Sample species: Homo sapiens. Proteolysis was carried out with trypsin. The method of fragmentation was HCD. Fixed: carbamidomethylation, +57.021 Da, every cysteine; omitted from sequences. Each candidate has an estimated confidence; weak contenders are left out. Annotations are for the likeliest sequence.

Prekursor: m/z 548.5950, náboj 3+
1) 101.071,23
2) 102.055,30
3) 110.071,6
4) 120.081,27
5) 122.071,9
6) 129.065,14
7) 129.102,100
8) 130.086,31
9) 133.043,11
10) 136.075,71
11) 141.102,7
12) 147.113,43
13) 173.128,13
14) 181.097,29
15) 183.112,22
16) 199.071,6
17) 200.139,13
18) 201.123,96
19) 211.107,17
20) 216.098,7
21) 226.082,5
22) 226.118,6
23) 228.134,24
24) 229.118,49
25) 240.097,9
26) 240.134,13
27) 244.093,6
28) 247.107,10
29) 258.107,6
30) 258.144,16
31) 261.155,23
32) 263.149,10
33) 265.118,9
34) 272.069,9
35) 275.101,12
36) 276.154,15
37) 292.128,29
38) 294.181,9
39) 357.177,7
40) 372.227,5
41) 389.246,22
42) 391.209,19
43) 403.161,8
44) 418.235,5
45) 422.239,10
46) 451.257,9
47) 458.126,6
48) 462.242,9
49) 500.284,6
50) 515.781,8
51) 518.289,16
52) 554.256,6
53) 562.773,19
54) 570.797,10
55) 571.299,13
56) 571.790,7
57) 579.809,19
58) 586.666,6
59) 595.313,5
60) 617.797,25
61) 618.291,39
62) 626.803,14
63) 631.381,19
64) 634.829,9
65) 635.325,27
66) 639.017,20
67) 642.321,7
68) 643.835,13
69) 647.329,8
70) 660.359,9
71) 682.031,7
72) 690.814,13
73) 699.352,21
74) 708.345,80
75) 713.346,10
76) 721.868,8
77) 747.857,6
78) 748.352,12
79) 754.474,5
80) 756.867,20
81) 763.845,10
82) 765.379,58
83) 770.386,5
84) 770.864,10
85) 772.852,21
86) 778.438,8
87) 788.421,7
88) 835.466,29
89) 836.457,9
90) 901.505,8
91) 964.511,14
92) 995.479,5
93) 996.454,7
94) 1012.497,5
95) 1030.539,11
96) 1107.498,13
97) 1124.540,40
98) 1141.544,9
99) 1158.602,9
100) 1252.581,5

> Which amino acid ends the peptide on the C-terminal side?
K = lysine.

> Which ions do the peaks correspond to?
mz,ion
147.11,y1 +K
261.16,y2 +N
389.25,y3 +K
518.29,y4 +E
631.38,y5 +L
778.44,y6 +F
835.47,y7 +G
418.24,y7++
964.51,y8 +E
1124.54,y9 +C
562.77,y9++
1252.58,y10 +Q
626.80,y10++
708.35,y11++ +Y
772.85,y12++ +E
229.12,b2 +VE
129.10,y1-H2O
130.09,y1-NH3
372.23,y3-NH3
500.28,y4-H2O
1107.50,y9-NH3
554.26,y9-NH3++
617.80,y10-H2O++
618.29,y10-NH3++
763.85,y12-H2O++
211.11,b2-H2O
201.12,a2
240.13,int. EK-H2O
258.14,int. EK
292.13,int. YQ
101.07,immonium Q
102.06,immonium E
120.08,immonium F
133.04,immonium C(cam)
136.08,immonium Y

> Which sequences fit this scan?
#1 VEYQCEGFLEKNK: confident, 99%
Probably co-isolated: LNEQQELQRDIEK (3+, m/z 548.28): b2 228.13, y2 276.15, b3 357.18, y6 788.42, y7 901.51, y9 1158.60